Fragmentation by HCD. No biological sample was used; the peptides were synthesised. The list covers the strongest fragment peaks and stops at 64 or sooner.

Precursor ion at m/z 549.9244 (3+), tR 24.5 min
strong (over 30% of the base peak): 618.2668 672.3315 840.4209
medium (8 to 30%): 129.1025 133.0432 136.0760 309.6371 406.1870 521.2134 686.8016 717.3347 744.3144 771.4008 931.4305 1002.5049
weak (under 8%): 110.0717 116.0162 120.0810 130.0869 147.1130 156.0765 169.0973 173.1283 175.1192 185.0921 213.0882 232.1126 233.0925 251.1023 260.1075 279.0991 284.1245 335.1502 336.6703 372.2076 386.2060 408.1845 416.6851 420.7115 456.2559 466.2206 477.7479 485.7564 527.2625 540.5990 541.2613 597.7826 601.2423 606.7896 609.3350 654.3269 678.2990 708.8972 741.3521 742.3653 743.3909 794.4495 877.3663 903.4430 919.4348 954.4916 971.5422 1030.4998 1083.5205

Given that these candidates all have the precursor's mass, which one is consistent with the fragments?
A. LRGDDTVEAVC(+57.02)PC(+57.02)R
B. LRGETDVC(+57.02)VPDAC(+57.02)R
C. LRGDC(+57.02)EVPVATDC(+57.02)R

Answer: B
The b and y ion matches total 2 for A, 16 for B and 2 for C.

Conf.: 0.99
What each peak is: 175.1192 (y1); 335.1502 (y2); 406.1870 (y3); 521.2134 (y4); 618.2668 (y5); 309.6371 (y5(2+)); 717.3347 (y6); 877.3663 (y7); 456.2559 (b4); 672.3315 (b6); 336.6703 (b6(2+)); 771.4008 (b7); 386.2060 (b7(2+)); 931.4305 (b8); 466.2206 (b8(2+)); 1030.4998 (b9); 601.2423 (y5-17); 654.3269 (b6-18); 1002.5049 (a9); 185.0921 (PD-28 internal); 213.0882 (PD internal); 232.1126 (VC(+57.02)-28 internal); 260.1075 (VC(+57.02) internal); 284.1245 (PDA internal); 133.0432 (immonium C(cam))